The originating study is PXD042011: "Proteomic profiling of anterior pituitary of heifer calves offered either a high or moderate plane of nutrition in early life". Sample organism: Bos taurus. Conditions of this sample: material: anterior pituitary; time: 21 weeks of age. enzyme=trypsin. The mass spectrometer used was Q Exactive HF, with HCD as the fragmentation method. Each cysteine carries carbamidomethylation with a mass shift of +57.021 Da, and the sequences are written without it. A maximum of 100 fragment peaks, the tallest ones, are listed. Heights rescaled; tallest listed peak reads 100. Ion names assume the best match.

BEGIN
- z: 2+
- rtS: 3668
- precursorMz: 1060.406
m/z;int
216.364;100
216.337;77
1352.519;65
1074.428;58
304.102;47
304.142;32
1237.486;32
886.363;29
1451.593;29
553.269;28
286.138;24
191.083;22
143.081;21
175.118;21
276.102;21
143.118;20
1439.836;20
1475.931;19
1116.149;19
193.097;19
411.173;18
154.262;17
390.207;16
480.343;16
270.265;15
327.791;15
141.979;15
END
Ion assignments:
175.118 → y1
191.083 → a2
276.102 → b3
390.207 → y4
553.269 → y5
886.363 → y8
1074.428 → y10
1237.486 → y11
1352.519 → y12
1451.593 → y13
Candidates, best first:
#1 SMGYDDVDYGMMSDYGTGR - almost certain
Calculated monoisotopic mass: 2118.7969 Da
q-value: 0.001
Source protein: Catenin delta 1 (CTNND1, A0ABI0NUK1)
Position in protein: 288-306
Observed mass: 2118.797 Da
Residues the ladder does not order: S1-G3, Y4-D6, G10-M11, M12-D14, G16-G18